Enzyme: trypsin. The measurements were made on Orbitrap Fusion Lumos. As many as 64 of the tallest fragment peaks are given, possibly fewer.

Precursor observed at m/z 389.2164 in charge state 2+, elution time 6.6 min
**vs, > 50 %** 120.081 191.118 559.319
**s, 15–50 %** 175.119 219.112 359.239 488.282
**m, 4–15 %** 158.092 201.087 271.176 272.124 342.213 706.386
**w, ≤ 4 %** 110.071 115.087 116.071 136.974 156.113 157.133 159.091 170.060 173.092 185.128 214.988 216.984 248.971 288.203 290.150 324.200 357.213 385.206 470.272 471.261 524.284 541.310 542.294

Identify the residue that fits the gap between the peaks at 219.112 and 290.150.
The gap equals 71.038 and corresponds to alanine (A), which has a residue mass of 71.037.

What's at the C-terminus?
Arginine, i.e. R.

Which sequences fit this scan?
AFAEALR (99%)

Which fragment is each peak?
m/z 120.081: Imm-F
m/z 157.133: internal AL-CO
m/z 158.092: y1-NH3
m/z 173.092: internal AE-CO
m/z 175.119: y1
m/z 185.128: internal AL
m/z 191.118: a2
m/z 201.087: internal AE
m/z 219.112: b2
m/z 271.176: y2-NH3
m/z 272.124: internal AEA
m/z 288.203: y2
m/z 290.150: b3
m/z 342.213: y3-NH3
m/z 359.239: y3
m/z 385.206: internal AEAL
m/z 470.272: y4-H2O
m/z 471.261: y4-NH3
m/z 488.282: y4
m/z 541.310: y5-H2O
m/z 542.294: y5-NH3
m/z 559.319: y5
m/z 706.386: y6

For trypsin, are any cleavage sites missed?
Count: 0.

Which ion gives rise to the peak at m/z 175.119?
m/z 175.119 is assigned as y1, that is, the last residue (R), charge 1+.